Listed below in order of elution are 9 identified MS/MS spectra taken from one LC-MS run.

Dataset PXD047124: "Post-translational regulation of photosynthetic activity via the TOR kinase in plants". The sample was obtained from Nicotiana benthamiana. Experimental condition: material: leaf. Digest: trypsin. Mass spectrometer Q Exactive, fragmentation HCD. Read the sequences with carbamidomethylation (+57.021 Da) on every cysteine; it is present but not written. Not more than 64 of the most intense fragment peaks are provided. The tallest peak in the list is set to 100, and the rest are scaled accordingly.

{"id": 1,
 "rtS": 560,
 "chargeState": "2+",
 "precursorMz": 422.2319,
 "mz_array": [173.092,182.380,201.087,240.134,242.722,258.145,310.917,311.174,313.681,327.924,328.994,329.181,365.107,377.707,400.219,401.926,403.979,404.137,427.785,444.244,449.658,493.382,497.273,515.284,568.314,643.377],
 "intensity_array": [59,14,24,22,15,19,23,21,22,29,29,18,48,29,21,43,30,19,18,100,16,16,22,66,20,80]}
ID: AEKAPAEK
Confidence in the match: high, 98%
Other candidates: none close
Order taken from the database: A1-E2, E7-K8
Annotation:
a2: 173.09
b2: 201.09
b5-H2O++: 240.13
y5++: 258.15
b3-H2O: 311.17
y6-NH3++: 313.68
b3: 329.18
y7-H2O++: 377.71
b4: 400.22
y4: 444.24
b5: 497.27
y5: 515.28
b6: 568.31
y6: 643.38

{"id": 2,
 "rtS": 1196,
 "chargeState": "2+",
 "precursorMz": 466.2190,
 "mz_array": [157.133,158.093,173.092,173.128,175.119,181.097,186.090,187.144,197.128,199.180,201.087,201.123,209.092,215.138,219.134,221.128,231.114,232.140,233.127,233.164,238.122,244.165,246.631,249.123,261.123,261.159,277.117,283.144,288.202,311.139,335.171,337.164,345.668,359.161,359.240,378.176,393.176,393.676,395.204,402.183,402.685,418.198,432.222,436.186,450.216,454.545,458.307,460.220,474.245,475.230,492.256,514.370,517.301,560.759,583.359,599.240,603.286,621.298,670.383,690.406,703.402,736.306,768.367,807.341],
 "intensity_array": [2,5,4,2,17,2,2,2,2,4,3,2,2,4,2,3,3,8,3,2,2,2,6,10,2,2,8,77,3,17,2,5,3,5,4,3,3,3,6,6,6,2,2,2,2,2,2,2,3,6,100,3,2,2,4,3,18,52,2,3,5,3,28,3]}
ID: YFEPYGR
Confidence in the match: high, 99%
Other candidates: none close
Order taken from the database: none
Annotation:
y1-NH3: 158.09
y1: 175.12
y2: 232.14
internal PY-CO: 233.13
y4-NH3++: 238.12
y4++: 246.63
internal FE-CO: 249.12
internal PY: 261.12
internal FE: 277.12
a2: 283.14
b2: 311.14
y3-NH3: 378.18
y3: 395.20
y4-H2O: 474.25
y4-NH3: 475.23
y4: 492.26
y5-H2O: 603.29
y5: 621.30
y6: 768.37

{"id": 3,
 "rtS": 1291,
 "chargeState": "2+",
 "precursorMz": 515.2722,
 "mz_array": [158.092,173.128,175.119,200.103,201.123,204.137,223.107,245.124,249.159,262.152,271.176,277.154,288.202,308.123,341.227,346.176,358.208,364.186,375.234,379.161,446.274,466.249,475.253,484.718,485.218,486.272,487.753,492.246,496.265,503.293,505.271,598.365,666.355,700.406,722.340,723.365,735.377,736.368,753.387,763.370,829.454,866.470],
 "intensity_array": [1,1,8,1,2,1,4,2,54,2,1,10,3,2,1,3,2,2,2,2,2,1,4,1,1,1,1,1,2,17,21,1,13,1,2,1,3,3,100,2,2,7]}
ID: YISYGALSR
Confidence in the match: high, 99%
Other candidates: none close
Order taken from the database: none
Annotation:
y1-NH3: 158.09
internal IS-CO: 173.13
y1: 175.12
internal IS: 201.12
y2-NH3: 245.12
a2: 249.16
y2: 262.15
b2: 277.15
internal SYG: 308.12
b3-H2O: 346.18
y3-NH3: 358.21
b3: 364.19
y3: 375.23
internal SYGA: 379.16
y4: 446.27
y5: 503.29
y6: 666.36
y7-H2O: 735.38
y7-NH3: 736.37
y7: 753.39
y8: 866.47

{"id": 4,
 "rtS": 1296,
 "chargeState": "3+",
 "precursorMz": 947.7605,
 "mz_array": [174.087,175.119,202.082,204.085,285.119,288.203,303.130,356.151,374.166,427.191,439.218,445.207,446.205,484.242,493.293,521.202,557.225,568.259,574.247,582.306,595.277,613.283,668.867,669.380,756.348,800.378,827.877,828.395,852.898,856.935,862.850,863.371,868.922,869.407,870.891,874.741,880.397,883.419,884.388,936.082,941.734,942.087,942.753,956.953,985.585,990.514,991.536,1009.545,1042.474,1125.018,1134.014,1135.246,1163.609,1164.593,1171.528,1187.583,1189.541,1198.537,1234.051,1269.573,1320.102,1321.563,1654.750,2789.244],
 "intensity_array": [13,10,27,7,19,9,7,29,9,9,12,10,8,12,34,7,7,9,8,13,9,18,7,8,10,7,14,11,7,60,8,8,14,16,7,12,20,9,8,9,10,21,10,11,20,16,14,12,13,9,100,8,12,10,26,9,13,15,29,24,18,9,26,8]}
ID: DSTAAEPEEKEPEEKEMTLEEYEK
Confidence in the match: fairly high, 90%
Other candidates: none close
Order taken from the database: D1-S2, P7-E11, P12-E16, M17-E20, Y22-K24
Annotation:
y3: 439.22
internal PEEK: 484.24
y4: 568.26
internal PEEKE: 613.28
y13++: 827.88
y22+++: 880.40
y8: 1042.47
y18-H2O++: 1125.02
y18++: 1134.01
y19-H2O++: 1189.54
y19++: 1198.54
y20++: 1234.05
y21++: 1269.57
y22++: 1320.10
y13: 1654.75

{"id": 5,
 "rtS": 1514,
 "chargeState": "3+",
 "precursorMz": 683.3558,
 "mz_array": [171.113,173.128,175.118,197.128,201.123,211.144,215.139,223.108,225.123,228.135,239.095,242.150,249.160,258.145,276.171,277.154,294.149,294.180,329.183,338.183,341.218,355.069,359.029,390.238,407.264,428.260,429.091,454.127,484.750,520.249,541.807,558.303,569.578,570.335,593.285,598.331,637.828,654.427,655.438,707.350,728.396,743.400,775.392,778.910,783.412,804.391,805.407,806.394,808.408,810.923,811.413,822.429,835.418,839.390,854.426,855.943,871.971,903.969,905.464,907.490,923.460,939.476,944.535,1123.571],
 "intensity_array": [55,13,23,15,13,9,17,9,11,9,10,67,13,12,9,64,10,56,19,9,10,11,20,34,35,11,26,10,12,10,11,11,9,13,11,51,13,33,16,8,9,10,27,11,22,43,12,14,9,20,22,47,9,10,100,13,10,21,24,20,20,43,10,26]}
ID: AVAVSAFQSETPRPVM(ox)VSR
Confidence in the match: fairly high, 90%
Other candidates: none close
Order taken from the database: A1-V2, S5-A6, F7-Q8, S9-S18
Annotation:
b2: 171.11
y1: 175.12
b3: 242.15
internal AVS: 258.15
internal AVSA: 329.18
b4: 341.22
y11++: 637.83
y13++: 775.39
y15-CH4SO++: 822.43
b16-H2O++: 835.42
y15++: 854.43
y16++: 903.97
y17++: 939.48

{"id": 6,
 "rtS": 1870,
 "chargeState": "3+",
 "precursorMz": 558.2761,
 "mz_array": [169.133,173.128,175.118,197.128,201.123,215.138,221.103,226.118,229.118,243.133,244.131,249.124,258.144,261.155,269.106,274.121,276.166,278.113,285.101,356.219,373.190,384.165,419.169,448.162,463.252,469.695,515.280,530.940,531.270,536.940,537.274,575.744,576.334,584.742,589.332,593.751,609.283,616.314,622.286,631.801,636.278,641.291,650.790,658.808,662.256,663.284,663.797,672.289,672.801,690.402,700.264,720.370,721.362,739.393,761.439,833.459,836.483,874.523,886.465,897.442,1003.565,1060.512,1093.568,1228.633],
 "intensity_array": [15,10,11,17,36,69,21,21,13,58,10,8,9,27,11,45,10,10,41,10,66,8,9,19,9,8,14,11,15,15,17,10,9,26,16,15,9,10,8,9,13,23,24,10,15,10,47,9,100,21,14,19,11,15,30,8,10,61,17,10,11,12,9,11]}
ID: HM(ox)DGSGVHTFTLINK
Confidence in the match: fairly high, 90%
Other candidates: none close
Order taken from the database: H1-M2, D3-V7, F10-T11, N14-K15
Annotation:
b2-CH4SO: 221.10
y2-NH3: 244.13
y2: 261.16
b2: 285.10
b8++: 419.17
b9++: 469.70
precursor-CH4SO+++: 536.94
precursor-CH4SO+++ isotope: 537.27
b11-H2O++: 584.74
b11++: 593.75
b12-H2O++: 641.29
b7: 700.26
y7: 836.48

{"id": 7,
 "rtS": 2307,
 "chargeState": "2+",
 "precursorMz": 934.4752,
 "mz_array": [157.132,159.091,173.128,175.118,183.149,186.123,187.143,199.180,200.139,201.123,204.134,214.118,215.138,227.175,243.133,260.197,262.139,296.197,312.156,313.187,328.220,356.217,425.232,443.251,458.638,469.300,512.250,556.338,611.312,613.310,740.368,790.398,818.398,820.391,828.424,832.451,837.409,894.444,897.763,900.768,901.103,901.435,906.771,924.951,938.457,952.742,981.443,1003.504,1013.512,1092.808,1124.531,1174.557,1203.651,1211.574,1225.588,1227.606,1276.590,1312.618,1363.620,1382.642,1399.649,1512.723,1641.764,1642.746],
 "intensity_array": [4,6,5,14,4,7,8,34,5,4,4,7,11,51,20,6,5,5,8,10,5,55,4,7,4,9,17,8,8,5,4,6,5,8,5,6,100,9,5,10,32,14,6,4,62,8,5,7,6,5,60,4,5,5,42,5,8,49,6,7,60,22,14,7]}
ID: LLELSSTWTPEVSSYR
Confidence in the match: high, 99%
Other candidates: none close
Order taken from the database: S13-Y15
Annotation:
imm(W): 159.09
internal LS-CO: 173.13
y1: 175.12
a2: 199.18
internal LS: 201.12
internal LE-CO: 215.14
b2: 227.18
internal LE: 243.13
a3: 328.22
b3: 356.22
internal LELS: 443.25
b4: 469.30
y4: 512.25
b5: 556.34
y5: 611.31
y6: 740.37
y7-NH3: 820.39
y7: 837.41
y8: 938.46
y9: 1124.53
y10: 1225.59
y11: 1312.62
y12: 1399.65
y13: 1512.72
y14: 1641.76

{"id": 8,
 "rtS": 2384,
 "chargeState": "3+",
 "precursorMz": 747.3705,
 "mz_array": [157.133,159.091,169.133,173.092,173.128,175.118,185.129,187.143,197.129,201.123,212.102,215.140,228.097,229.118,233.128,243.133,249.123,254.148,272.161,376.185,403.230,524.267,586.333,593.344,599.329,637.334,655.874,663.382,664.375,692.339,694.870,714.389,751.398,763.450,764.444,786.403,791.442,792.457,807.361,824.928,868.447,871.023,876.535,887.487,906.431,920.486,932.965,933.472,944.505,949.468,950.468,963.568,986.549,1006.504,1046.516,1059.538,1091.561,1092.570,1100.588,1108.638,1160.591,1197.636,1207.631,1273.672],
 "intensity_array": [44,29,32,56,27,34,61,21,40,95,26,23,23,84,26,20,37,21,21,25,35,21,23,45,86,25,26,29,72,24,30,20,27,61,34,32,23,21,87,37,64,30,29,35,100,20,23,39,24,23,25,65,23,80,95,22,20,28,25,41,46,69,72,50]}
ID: VEFESFDILTDDEVRQGLK
Confidence in the match: fairly high, 90%
Other candidates: none close
Order taken from the database: V1-E2, D7-I8, D12-K19
Annotation:
a2: 201.12
b2: 229.12
b3: 376.19
y11++: 637.33
y13++: 751.40
y14++: 824.93
y15++: 868.45
y16++: 932.97
y16++ isotope: 933.47
y8: 944.51
y17++: 1006.50
y9: 1059.54
y10: 1160.59
y11: 1273.67

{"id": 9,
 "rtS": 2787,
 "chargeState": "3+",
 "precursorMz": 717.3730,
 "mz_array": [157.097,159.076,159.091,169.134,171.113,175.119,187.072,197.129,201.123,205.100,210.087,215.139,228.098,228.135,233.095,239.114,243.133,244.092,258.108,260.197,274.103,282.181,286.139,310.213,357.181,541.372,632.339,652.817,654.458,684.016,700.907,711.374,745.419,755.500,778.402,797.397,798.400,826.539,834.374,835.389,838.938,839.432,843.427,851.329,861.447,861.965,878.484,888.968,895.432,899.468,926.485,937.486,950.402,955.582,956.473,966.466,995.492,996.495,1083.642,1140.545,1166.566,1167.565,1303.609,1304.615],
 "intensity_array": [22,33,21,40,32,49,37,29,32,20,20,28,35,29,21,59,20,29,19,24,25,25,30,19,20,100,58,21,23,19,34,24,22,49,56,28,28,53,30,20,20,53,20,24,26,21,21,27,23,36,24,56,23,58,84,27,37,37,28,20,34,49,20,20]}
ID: DAGYETMTVVQEATLPAILK
Confidence in the match: fairly high, 90%
Other candidates: none close
Order taken from the database: D1-A2, Y4-V10, P16-I18, L19-K20
Annotation:
a2: 159.08
b2: 187.07
b3: 244.09
y2: 260.20
internal LPA: 282.18
y5: 541.37
y6: 654.46
precursor-H2O+++: 711.37
y7: 755.50
y8: 826.54
b8-H2O: 851.33
b9-H2O: 950.40
y9: 955.58
y10: 1083.64